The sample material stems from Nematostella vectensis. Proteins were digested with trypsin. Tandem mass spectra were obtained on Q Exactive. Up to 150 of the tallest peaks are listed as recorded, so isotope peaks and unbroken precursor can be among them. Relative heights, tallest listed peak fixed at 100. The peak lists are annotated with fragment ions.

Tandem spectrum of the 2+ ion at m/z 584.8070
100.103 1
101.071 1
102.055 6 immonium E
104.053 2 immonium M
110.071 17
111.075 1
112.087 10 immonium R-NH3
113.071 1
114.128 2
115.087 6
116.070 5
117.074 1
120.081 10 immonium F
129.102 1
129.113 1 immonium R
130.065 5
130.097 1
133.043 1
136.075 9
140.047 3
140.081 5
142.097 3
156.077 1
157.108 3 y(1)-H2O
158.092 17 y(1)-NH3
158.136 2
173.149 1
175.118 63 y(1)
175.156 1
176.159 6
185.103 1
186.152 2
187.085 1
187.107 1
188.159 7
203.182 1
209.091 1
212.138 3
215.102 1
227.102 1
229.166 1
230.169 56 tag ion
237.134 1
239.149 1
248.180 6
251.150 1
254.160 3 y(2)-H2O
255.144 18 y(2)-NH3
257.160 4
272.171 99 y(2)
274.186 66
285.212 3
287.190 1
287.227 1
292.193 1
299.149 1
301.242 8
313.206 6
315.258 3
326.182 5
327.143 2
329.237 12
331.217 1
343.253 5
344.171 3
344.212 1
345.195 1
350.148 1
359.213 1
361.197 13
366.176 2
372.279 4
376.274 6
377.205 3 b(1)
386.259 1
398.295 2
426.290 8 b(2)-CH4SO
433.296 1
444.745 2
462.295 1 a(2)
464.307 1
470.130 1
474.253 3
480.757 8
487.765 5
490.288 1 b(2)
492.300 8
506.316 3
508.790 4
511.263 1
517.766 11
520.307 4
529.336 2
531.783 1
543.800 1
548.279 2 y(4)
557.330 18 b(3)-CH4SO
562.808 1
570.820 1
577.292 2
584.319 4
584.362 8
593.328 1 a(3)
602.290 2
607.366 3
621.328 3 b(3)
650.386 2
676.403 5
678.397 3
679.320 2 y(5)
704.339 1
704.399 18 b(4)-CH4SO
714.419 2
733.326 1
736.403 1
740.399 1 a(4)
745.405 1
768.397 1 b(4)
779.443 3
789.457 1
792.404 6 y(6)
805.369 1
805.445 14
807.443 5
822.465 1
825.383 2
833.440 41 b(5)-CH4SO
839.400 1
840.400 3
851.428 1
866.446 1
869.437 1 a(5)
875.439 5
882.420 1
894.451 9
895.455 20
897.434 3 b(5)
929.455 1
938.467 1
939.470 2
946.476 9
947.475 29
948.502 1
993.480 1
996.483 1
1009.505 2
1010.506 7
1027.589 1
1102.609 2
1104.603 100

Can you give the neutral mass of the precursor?
Taking the proton mass 1.00728 off the m/z and then multiplying by 2 gives 1167.599 Da.

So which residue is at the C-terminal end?
Arginine, R.

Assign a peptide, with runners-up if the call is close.
#1 [TMT6plex]-M[Oxidation]LMFEPR | 0.99